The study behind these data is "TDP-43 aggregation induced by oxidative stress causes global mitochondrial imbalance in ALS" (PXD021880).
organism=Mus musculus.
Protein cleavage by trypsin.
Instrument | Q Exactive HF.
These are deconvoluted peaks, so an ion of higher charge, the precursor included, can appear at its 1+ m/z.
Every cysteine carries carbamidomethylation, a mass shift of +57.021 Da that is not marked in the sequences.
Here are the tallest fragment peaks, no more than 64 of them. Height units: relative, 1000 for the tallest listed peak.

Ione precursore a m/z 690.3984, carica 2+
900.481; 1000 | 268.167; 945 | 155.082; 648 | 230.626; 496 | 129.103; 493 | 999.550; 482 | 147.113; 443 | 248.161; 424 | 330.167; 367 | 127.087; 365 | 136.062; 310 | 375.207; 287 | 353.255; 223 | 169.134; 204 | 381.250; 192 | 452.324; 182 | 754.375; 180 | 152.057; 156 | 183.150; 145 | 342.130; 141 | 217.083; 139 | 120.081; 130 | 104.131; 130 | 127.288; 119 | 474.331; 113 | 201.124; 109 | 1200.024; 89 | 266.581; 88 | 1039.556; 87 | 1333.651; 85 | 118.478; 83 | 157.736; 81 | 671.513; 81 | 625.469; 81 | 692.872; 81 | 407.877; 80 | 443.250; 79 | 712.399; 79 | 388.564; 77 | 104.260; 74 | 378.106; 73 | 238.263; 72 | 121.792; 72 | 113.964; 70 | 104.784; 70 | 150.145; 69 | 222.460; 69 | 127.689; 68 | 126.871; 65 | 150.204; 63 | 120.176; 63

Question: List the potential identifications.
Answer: GPLLVSTESHLVK [99%]

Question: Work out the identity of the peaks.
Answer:
127.087,a2
129.103,y1-H2O
147.113,y1
155.082,b2
217.083,internal-ES
268.167,b3
353.255,a4
381.250,b4
712.399,y6
900.481,y8
999.550,y9

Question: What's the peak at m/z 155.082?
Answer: m/z 155.082, ion b2, the first 2 residues (GP), charge 1+.

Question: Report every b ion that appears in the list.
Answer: b2, b3 and b4.